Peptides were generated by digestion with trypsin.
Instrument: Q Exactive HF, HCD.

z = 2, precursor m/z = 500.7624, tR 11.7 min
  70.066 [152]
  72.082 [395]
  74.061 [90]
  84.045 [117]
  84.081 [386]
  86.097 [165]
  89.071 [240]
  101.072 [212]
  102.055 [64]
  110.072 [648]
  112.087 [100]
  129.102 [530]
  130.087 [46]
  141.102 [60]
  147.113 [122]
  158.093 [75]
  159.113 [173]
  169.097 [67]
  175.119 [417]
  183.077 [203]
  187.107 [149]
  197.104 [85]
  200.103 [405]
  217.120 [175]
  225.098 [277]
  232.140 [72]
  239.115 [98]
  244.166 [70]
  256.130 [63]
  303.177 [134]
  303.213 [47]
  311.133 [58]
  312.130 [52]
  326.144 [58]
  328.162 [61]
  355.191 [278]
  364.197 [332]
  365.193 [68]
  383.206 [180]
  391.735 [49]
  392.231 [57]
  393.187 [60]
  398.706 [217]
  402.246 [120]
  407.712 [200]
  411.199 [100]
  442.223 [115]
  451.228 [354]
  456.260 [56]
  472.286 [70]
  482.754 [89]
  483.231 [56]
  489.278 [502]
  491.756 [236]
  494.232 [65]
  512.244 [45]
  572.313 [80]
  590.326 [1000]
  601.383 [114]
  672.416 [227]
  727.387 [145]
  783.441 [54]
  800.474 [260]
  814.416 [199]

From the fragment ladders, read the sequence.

Precursor at m/z 500.7624 and 2+, hence neutral mass 999.510 Da.

Start at 19.018 (water plus a proton) and follow the y series from the C-terminus:
y1 175.119: +156.101 = R
y2 232.140: +57.021 = G
y3 303.177: +71.037 = A
y4 402.246: +99.069 = V
y5 489.278: +87.032 = S
y6 590.326: +101.048 = T
y7 727.387: +137.061 = H
y8 814.416: +87.029 = S
From the end of the y ladder to the whole peptide (MH+): 186.10 = a gap that may be S + V (this step gives no order)

b series read N-terminus first; origin at a proton (1.007):
b2 187.107: +186.100 = a gap that may be S + V (this step gives no order)
b4 411.199: +224.092 = a gap that may be H + S (this step gives no order)
b5 512.244: +101.045 = T

Putting the steps together: [186.100]SHTSVAGR. This is not a full sequence.

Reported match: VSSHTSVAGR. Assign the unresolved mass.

186.100: VS, 186.100 by calculation
Calculated mass 999.510 Da; observed 999.510 Da.

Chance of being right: 0.99
Explained peaks: immonium V (72.082), immonium T (74.061), immonium H (110.072), immonium R-NH3 (112.087), y(1)-NH3 (158.093), a(2) (159.113), b(2)-H2O (169.097), y(1) (175.119), b(2) (187.107), int. SH-CO (197.104), int. SH (225.098), y(2) (232.140), int. HT (239.115), b(3)-H2O (256.130), y(3) (303.177), int. SSH (312.130), int. SHT (326.144), y(7)-H2O²⁺ (355.191), y(7)²⁺ (364.197), a(4) (383.206), b(4)-H2O (393.187), y(8)-H2O²⁺ (398.706), y(4) (402.246), y(8)²⁺ (407.712), b(4) (411.199), y(9)-H2O²⁺ (442.223), y(9)²⁺ (451.228), y(5) (489.278), precursor-H2O²⁺ (491.756), b(5)-H2O (494.232), b(5) (512.244), y(6)-H2O (572.313), y(6) (590.326), y(7) (727.387), y(8) (814.416)